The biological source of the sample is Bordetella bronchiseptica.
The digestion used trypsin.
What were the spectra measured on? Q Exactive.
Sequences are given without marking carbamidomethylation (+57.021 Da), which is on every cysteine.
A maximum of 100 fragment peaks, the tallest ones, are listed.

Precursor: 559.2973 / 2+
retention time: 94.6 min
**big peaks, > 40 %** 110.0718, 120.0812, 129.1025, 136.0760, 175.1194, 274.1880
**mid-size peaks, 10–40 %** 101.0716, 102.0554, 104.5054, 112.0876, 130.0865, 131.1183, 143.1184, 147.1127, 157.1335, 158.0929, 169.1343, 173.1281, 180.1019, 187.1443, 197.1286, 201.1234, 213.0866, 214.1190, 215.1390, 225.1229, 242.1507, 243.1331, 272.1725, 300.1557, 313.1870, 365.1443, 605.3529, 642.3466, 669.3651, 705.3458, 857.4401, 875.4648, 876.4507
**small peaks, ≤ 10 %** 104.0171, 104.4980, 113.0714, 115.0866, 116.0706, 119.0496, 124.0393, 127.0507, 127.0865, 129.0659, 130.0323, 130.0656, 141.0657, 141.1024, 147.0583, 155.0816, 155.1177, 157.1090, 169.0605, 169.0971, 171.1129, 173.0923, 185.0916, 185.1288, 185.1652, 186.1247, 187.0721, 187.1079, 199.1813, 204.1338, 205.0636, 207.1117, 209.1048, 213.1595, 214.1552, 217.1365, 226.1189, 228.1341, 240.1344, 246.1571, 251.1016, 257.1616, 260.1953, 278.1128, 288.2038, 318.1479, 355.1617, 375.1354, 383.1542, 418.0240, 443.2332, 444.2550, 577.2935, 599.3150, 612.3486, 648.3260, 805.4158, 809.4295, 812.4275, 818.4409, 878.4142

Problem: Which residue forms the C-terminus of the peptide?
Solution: Arginine [R].

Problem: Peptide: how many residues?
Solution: The peptide has 11 residues.

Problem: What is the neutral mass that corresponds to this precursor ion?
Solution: The calculation (m/z − 1.00728) × 2 returns 1116.580 Da.

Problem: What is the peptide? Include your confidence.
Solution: IEGLGASTDVR
How sure: confident
Competing matches: none in contention

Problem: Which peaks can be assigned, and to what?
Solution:
102.0554 → imm(E)
112.0876 → imm(R-NH3)
157.1090 → y1-H2O
158.0929 → y1-NH3
175.1194 → y1
215.1390 → a2
225.1229 → b2-H2O
228.1341 → int. GLG
242.1507 → int. LGA
243.1331 → b2
257.1616 → y2-NH3
274.1880 → y2
300.1557 → b3
577.2935 → y5
648.3260 → y6
705.3458 → y7
818.4409 → y8
857.4401 → y9-H2O
875.4648 → y9

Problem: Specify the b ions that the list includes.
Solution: b2 and b3.

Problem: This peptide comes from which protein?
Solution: ATP synthase subunit alpha (atpA, Q7WEM7), residues 16 to 26.